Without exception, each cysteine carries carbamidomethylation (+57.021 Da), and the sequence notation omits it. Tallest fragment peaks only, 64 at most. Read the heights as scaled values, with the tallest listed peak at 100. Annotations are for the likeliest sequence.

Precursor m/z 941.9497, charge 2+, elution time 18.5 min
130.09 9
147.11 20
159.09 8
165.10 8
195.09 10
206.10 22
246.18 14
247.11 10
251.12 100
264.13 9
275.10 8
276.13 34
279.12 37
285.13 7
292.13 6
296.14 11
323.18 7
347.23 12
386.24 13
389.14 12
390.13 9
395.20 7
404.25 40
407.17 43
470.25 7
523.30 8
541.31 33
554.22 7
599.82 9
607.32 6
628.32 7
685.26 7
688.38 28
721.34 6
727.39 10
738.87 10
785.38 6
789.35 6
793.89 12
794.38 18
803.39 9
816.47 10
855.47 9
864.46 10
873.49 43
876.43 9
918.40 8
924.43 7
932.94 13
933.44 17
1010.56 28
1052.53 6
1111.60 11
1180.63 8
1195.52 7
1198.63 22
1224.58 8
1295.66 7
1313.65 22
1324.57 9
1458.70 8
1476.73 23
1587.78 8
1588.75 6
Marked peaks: {"251.12": "a2", "873.49": "y8", "407.17": "b3", "404.25": "y4", "279.12": "b2", "276.13": "int FQ", "541.31": "y5", "688.38": "y6", "1010.56": "y9", "1476.73": "y13", "1313.65": "y12", "1198.63": "y11", "147.11": "y1", "794.38": "y14-NH3^2", "933.44": "precursor-NH3^2", "246.18": "y2", "932.94": "precursor-H2O^2", "386.24": "y4-H2O", "347.23": "y3", "793.89": "y14-H2O^2", "1111.60": "y10", "816.47": "y7", "195.09": "int HG", "738.87": "y13^2", "599.82": "y11^2", "130.09": "y1-NH3", "876.43": "y15^2", "264.13": "int QY-CO", "1324.57": "b11-H2O", "855.47": "y8-H2O", "1180.63": "y11-H2O", "1458.70": "y13-H2O", "523.30": "y5-H2O", "1295.66": "y12-H2O", "1195.52": "b10", "285.13": "int FH", "323.18": "int HGK", "554.22": "int FQYD", "395.20": "int HGTV", "470.25": "int HGKF", "685.26": "b5", "292.13": "int QY"}
Possible identities: {"MFQYDSTHGKFHGTVK": "high, 99%"}
Modifications: none | Chemical formula: C85H123N23O24S | Calculated monoisotopic mass: 1881.8832 Da | Protein match: Glyceraldehyde-3-phosphate dehydrogenase (GAPDH, P04406) | Neutral mass: 1881.885 Da

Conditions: The sample comes from Homo sapiens. Sample conditions: material: lung tissue; clinical group: lung squamous cell carcinoma tumor; method: label-free LC-MS/MS, Q Exactive, basic reversed-phase fractionation; fraction: bRPLC fraction 12. Fragmented using HCD.